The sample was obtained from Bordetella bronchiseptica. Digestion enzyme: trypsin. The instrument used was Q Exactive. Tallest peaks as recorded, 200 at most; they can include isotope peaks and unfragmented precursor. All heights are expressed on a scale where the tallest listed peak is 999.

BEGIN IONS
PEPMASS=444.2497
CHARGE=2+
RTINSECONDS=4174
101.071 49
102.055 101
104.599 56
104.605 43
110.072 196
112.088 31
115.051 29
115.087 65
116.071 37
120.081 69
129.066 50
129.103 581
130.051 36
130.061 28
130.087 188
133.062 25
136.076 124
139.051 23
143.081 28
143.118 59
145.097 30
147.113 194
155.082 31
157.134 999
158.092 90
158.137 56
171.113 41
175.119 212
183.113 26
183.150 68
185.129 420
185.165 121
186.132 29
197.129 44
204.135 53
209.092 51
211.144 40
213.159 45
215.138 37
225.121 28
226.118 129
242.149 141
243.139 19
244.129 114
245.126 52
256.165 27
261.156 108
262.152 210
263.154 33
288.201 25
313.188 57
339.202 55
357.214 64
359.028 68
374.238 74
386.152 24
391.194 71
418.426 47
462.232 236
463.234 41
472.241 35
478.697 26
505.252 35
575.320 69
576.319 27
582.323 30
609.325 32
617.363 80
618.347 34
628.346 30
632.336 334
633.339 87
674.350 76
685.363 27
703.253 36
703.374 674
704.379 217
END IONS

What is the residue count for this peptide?
9 residues.

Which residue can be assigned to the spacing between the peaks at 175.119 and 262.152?
The two peaks differ by 87.033; this matches serine (S), residue mass 87.032.

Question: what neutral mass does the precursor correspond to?
886.485 Da, from (m/z − 1.00728) × 2.

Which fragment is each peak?
175.119  y1
262.152  y2
391.194  y3
462.232  y4
575.320  y5
632.336  y6
703.374  y7
185.129  b2
256.165  b3
313.188  b4
158.092  y1-NH3
245.126  y2-NH3
685.363  y7-H2O
157.134  a2
101.071  internal AG-CO
129.066  internal AG
143.118  internal GL-CO
171.113  internal GL
242.149  internal LAG
102.055  imm(E)
112.088  imm(R-NH3)
158.137  a2+i
186.132  b2+i
263.154  y2+i
463.234  y4+i
576.319  y5+i
633.339  y6+i
704.379  y7+i

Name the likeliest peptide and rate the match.
ALAGLAESR [very strong]

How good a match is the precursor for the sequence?
The computed m/z is 444.2509; the error is therefore -2.7 ppm.